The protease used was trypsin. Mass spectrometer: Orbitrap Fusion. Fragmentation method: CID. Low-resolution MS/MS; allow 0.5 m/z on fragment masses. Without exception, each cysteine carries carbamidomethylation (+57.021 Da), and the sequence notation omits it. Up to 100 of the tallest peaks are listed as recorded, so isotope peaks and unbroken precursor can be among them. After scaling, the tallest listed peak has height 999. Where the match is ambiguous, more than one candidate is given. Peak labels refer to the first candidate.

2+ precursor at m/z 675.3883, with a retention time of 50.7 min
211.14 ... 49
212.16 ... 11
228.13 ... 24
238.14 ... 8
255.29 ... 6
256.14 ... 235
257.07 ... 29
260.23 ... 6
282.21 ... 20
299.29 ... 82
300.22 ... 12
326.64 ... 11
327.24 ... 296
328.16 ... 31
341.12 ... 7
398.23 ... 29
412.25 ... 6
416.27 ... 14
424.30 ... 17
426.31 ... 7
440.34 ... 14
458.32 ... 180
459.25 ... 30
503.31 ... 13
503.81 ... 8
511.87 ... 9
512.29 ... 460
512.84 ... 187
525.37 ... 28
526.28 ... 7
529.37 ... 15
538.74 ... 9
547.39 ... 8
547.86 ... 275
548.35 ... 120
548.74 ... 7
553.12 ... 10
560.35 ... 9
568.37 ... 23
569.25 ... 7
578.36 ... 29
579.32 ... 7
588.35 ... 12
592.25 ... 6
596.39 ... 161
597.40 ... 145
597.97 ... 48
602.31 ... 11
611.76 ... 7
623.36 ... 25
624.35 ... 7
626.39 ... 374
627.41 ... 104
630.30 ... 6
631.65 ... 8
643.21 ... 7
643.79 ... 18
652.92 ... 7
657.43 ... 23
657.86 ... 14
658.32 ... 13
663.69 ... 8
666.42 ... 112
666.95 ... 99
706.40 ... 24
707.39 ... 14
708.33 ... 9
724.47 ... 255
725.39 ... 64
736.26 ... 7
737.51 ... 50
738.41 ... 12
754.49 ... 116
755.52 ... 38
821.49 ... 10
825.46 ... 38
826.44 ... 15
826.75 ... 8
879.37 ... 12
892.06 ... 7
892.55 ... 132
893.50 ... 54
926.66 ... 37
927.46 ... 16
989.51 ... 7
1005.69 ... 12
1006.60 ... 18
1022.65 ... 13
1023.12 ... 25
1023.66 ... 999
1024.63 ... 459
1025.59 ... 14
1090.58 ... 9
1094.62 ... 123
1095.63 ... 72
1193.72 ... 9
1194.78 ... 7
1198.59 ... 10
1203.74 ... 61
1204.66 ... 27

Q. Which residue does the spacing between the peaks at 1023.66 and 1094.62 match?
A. Subtraction gives 70.96, which matches the residue mass of alanine (A) (71.04).

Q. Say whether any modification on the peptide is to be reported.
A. No.

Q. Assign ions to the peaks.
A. {"1023.66": "y10", "512.29": "y10²⁺", "1024.63": "y10 iso1", "626.39": "y6", "327.24": "b4", "547.86": "y11²⁺", "724.47": "b8", "256.14": "b3", "458.32": "y4", "596.39": "b7", "892.55": "b10", "1094.62": "y11", "754.49": "y7", "666.42": "precursor-H2O²⁺", "627.41": "y6 iso1", "299.29": "a4", "1095.63": "y11 iso1", "725.39": "b8 iso1", "1203.74": "b13", "893.50": "b10 iso1", "737.51": "y7-NH3", "755.52": "y7 iso1", "825.46": "y8", "926.66": "y9", "459.25": "y4 iso1", "578.36": "b7-H2O", "525.37": "b6", "1204.66": "b13 iso1", "706.40": "b8-H2O", "228.13": "a3", "568.37": "a7", "927.46": "y9 iso1", "826.44": "y8 iso1", "738.41": "y7-NH3 iso1", "579.32": "b7-H2O iso1", "526.28": "b6 iso1"}

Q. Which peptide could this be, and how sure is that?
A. GVVAPTAQPAPTIK - high, 99%

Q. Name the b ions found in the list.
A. b3, b4, b6, b7, b8, b10 and b13.

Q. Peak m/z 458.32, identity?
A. What appears at m/z 458.32 is y4, namely the last 4 residues (PTIK), charge 1+.

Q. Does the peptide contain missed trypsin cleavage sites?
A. No site was missed.